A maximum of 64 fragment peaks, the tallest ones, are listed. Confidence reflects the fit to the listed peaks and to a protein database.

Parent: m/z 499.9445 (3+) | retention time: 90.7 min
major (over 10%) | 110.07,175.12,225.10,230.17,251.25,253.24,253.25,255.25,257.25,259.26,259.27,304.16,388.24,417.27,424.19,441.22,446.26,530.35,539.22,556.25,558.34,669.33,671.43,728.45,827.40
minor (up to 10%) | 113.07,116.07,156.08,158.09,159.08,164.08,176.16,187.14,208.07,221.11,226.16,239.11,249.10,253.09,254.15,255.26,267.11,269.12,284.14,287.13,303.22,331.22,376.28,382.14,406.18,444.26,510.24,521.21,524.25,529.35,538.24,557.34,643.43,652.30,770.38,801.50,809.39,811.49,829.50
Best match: (tmt)-TGGLLGTLN(deam)HER [99%]
Modifications: a TMT 6/10/11-plex tag on the N-terminus and deamidation on N9
Elemental formula: C61[13C]4H109N18[15N]O21
Error: -2.2 ppm
Cleavages seen: 10 of 11
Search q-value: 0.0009
Precursor neutral mass: 1496.812 Da
Identified fragments: y1 = 175.12, y2 = 304.16, y3 = 441.22, y3++ = 221.11, y4 = 556.25, y5 = 669.33, y6 = 770.38, y7 = 827.40, b1 = 331.22, b2 = 388.24, b4 = 558.34, b5 = 671.43, b6 = 728.45, b7 = 829.50, y1-NH3 = 158.09, y2-NH3 = 287.13, y3-NH3 = 424.19, y4-H2O = 538.24, y4-NH3 = 539.22, y5-NH3 = 652.30, y7-H2O = 809.39, b7-H2O = 811.49, a1 = 303.22, a3 = 417.27, a4 = 530.35, a5 = 643.43, a7 = 801.50, int(GT) = 159.08, int(N(deam)H-CO) = 225.10, int(HE-CO) = 239.11, int(HE-H2O) = 249.10, int(N(deam)H) = 253.09, int(HE) = 267.11, int(N(deam)HE) = 382.14, immonium H = 110.07, whole tag = 230.17

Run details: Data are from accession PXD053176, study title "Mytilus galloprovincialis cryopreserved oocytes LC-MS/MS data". Origin (species): Mytilus galloprovincialis. The digesting enzyme was trypsin. Measured on LTQ Orbitrap Elite.